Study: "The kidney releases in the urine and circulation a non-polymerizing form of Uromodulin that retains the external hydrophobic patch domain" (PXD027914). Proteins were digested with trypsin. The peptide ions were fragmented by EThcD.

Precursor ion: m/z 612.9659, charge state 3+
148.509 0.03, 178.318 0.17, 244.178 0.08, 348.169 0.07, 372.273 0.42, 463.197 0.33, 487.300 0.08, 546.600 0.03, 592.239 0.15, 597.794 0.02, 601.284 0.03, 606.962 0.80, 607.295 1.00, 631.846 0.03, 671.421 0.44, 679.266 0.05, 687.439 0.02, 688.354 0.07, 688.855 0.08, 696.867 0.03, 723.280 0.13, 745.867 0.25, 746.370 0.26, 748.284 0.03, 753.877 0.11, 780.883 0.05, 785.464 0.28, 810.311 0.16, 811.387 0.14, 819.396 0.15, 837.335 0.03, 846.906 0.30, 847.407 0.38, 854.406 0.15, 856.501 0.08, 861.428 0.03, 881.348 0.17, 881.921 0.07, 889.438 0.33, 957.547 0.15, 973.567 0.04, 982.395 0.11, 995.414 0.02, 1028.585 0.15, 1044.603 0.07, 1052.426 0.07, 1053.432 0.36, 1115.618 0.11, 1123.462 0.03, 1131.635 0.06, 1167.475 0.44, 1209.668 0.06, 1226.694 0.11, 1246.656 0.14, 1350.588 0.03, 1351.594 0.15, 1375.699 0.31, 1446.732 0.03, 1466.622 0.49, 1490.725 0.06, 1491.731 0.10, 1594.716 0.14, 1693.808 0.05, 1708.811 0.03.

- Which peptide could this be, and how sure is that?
  QAMDEMSATANAIDKLK (0.99)

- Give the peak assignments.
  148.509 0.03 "?", 178.318 0.17 "?", 244.178 0.08 "z2", 348.169 0.07 "c3", 372.273 0.42 "z3", 463.197 0.33 "c4", 487.300 0.08 "z4", 546.600 0.03 "y15+++", 592.239 0.15 "c5", 597.794 0.02 "?", 601.284 0.03 "?", 606.962 0.80 "prec-H2O+++", 607.295 1.00 "prec-NH3+++", 631.846 0.03 "y12++", 671.421 0.44 "z6", 679.266 0.05 "?", 687.439 0.02 "y6", 688.354 0.07 "z13++", 688.855 0.08 "z13++ isotope", 696.867 0.03 "?", 723.280 0.13 "c6", 745.867 0.25 "z14++", 746.370 0.26 "z14++ isotope", 748.284 0.03 "?", 753.877 0.11 "y14++", 780.883 0.05 "?", 785.464 0.28 "z7", 810.311 0.16 "c7", 811.387 0.14 "z15++", 819.396 0.15 "y15++", 837.335 0.03 "?", 846.906 0.30 "z16++", 847.407 0.38 "z16++ isotope", 854.406 0.15 "c16++", 856.501 0.08 "z8", 861.428 0.03 "?", 881.348 0.17 "c8", 881.921 0.07 "?", 889.438 0.33 "?", 957.547 0.15 "z9", 973.567 0.04 "y9", 982.395 0.11 "c9", 995.414 0.02 "?", 1028.585 0.15 "z10", 1044.603 0.07 "y10", 1052.426 0.07 "c10-H", 1053.432 0.36 "c10", 1115.618 0.11 "z11", 1123.462 0.03 "?", 1131.635 0.06 "y11", 1167.475 0.44 "c11", 1209.668 0.06 "?", 1226.694 0.11 "?", 1246.656 0.14 "z12", 1350.588 0.03 "c13-H", 1351.594 0.15 "c13", 1375.699 0.31 "z13", 1446.732 0.03 "?", 1466.622 0.49 "c14", 1490.725 0.06 "z14", 1491.731 0.10 "z14+H", 1594.716 0.14 "c15", 1693.808 0.05 "z16+H", 1708.811 0.03 "y16".